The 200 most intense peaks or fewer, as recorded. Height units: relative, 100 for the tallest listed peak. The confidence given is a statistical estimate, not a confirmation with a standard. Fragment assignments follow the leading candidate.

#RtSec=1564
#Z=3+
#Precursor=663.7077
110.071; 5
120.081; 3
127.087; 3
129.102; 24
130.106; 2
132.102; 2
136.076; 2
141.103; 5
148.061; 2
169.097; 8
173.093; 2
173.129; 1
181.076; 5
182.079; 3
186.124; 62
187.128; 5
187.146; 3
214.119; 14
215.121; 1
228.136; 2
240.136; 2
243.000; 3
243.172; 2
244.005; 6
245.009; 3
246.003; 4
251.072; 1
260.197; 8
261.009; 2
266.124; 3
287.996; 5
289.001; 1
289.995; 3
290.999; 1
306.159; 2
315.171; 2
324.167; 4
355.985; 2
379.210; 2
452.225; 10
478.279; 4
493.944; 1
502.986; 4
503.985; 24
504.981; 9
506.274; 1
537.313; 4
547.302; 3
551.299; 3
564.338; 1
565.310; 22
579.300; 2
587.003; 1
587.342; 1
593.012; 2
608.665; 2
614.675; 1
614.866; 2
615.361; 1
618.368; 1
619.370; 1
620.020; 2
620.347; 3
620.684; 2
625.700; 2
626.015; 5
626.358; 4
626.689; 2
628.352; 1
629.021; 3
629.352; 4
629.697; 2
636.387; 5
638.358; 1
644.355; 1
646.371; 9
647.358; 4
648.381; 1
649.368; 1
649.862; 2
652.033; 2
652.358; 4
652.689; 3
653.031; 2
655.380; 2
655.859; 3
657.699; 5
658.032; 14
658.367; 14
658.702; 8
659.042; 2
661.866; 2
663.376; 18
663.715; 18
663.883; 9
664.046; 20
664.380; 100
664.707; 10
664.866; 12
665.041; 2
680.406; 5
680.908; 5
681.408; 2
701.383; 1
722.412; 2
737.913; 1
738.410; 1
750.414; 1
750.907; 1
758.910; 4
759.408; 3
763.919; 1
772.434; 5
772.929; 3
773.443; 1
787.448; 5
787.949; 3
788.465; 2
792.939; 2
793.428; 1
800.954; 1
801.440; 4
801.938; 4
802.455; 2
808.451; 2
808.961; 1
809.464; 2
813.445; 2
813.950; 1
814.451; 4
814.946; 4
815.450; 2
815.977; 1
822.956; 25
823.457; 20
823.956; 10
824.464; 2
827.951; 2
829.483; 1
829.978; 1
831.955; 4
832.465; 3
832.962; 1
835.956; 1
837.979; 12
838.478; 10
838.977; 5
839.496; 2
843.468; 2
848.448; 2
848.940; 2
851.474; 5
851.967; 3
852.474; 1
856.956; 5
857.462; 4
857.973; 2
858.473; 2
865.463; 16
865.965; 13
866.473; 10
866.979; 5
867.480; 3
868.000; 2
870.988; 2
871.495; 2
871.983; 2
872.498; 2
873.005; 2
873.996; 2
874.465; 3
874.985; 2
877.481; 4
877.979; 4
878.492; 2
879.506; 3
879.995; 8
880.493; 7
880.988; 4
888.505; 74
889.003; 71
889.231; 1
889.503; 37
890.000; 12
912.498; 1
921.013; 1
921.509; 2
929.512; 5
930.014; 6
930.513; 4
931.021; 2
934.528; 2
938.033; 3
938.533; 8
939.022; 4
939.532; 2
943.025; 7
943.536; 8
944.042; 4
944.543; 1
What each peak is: y(1) = 132.102 | y(2) = 260.197 | y(11)++ = 680.406 | y(12)++ = 737.913 | y(13)++ = 787.448 | y(14)++ = 837.979 | y(15)++ = 888.505 | y(16)++ = 938.033 | b(2) = 214.119 | b(3) = 315.171 | b(12)++ = 701.383 | b(14)++ = 801.440 | b(15)++ = 865.463 | b(16)++ = 929.512 | y(2)-NH3 = 243.172 | y(15)-H2O++ = 879.506 | y(15)-NH3++ = 879.995 | b(15)-NH3++ = 856.956 | a(2) = 186.124 | prec-H2O+++ = 657.699 | prec-NH3+++ = 658.032 | int(VQ) = 228.136 | a(2) M+1 = 187.128 | b(2) M+1 = 215.121 | prec-NH3+++ M+1 = 658.367 | prec-NH3+++ M+2 = 658.702 | prec-NH3+++ M+3 = 659.042 | y(11)++ M+1 = 680.908 | y(11)++ M+2 = 681.408 | y(12)++ M+1 = 738.410 | y(13)++ M+1 = 787.949 | b(14)++ M+1 = 801.938 | y(14)++ M+1 = 838.478 | y(14)++ M+2 = 838.977 | b(15)-NH3++ M+1 = 857.462 | b(15)++ M+1 = 865.965 | b(15)++ M+2 = 866.473 | b(15)++ M+3 = 866.979 | y(15)-NH3++ M+1 = 880.493 | y(15)-NH3++ M+2 = 880.988 | y(15)++ M+1 = 889.003 | y(15)++ M+2 = 889.503 | y(15)++ M+3 = 890.000 | b(16)++ M+1 = 930.014 | b(16)++ M+2 = 930.513 | b(16)++ M+3 = 931.021
Best match: NVTTVDTKRRTETVQKL (very strong)
Mass error: -0.1 ppm
Cleavages seen: 10 of 16
From protein: Chloride intracellular channel protein 1 (CLIC1, O00299)
Observed mass: 1988.101 Da

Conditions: Organisms in this study: Escherichia coli and Homo sapiens. Experimental condition: strain: A549; material: cells. These are peptides measured without any protease digest. Note that the data were acquired on Orbitrap Exploris 480 with HCD fragmentation.